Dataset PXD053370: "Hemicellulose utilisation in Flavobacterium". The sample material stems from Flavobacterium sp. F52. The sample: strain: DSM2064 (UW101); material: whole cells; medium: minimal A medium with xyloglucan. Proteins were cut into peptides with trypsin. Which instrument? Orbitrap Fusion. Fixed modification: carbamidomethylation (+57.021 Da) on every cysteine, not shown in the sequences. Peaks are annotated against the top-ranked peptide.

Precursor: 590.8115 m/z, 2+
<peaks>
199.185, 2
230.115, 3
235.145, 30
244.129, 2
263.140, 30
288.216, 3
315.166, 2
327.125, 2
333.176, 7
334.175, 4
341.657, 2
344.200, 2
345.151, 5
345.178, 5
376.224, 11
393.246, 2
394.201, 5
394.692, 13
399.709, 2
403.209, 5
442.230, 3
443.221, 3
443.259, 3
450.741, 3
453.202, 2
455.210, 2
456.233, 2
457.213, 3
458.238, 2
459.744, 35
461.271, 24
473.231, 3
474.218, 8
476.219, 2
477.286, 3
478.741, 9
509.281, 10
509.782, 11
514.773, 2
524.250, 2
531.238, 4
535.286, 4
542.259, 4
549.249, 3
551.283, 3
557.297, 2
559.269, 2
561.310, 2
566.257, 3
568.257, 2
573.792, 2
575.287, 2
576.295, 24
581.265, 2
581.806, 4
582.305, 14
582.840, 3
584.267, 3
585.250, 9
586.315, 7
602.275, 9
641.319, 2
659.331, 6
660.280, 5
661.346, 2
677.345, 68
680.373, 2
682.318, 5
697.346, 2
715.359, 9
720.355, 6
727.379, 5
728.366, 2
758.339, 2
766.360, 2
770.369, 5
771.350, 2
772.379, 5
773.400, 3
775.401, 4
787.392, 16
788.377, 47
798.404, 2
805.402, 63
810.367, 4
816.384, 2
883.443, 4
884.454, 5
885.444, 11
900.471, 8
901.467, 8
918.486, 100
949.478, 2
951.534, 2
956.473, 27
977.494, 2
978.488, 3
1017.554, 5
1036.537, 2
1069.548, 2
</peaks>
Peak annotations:
mz,ion
230.115,int(QT)
235.145,a2
244.129,int(DK)
263.140,b2
315.166,y3-H2O
333.176,y3
345.178,int(TDK)
376.224,b3
394.201,y7-H2O++
394.692,y7-NH3++
403.209,y7++
443.259,y4-H2O
450.741,y8-H2O++
459.744,y8++
461.271,y4
473.231,int(QTDK)
474.218,int(TDKE)
509.281,y9++
509.782,y9++ M+1
559.269,y5-NH3
576.295,y5
581.806,p-H2O++
582.305,p-NH3++
659.331,y6-H2O
677.345,y6
720.355,b6
787.392,y7-H2O
788.377,y7-NH3
805.402,y7
900.471,y8-H2O
901.467,y8-NH3
918.486,y8
977.494,b8
1017.554,y9
Proposed sequence: YVIQTDKEGK
Est. probability: 99%
Mods: none
Matched intensity: 70%
Cleavages seen: 8 of 9
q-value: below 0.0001